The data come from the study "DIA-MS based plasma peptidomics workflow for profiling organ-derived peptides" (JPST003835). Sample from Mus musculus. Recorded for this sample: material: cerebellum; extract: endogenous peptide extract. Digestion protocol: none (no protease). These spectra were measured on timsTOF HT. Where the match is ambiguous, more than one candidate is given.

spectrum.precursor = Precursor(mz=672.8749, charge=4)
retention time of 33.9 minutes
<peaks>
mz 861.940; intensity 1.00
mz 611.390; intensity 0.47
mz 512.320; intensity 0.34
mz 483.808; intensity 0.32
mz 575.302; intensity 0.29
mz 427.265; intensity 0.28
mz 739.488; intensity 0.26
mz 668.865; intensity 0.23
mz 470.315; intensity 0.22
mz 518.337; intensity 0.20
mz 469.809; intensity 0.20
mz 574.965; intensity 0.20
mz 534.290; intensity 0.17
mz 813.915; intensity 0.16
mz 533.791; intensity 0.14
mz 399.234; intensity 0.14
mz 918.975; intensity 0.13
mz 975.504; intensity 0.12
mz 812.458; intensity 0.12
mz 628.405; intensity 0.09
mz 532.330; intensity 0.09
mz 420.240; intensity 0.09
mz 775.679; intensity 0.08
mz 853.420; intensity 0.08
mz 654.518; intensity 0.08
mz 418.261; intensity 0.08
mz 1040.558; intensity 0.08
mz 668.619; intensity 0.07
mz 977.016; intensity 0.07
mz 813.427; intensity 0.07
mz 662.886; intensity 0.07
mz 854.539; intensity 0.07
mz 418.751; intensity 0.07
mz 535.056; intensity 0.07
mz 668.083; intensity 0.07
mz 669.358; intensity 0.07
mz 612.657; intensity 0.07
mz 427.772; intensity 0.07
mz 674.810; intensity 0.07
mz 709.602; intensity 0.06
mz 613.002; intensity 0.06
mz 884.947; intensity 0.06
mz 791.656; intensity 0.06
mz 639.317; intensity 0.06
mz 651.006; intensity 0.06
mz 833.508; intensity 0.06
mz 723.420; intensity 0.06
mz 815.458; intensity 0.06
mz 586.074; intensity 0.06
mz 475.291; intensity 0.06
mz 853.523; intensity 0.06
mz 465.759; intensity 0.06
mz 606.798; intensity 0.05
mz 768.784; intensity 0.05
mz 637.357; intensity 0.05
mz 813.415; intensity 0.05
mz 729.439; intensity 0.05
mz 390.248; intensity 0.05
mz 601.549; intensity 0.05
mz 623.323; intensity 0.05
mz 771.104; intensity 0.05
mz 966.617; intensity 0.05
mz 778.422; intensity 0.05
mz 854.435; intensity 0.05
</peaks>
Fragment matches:
y8(2+): 533.791
y13(2+): 813.415
y14(2+): 861.940
y14(3+): 574.965
y15(3+): 612.657
y16(2+): 975.504
b3: 399.234
b4: 512.320
b5: 611.390
b6: 739.488
b7: 853.523
b7(2+): 427.265
b8: 966.617
b8(2+): 483.808
b9(2+): 532.330
y14-NH3(2+): 853.420
b7-H2O(2+): 418.261
b7-NH3(2+): 418.751
b8-NH3(2+): 475.291
precursor-NH3(4+): 668.619
y8(2+) M+1: 534.290
y14(3+) M+1: 575.302
Best match: (+42.01)-SRLIVKNLPNGMKEERFRQLFA
Match confidence: high
Other candidates: none in contention
Calculated mass: 2687.4694 Da; Backbone bonds with an ion: 8 of 21; Protein: Probable RNA-binding protein 19 (Rbm19, Q8R3C6); Organism: Mus musculus; Measured neutral mass: 2687.470 Da; Order not shown by the fragments: S1-L3, N10-E14, E15-A22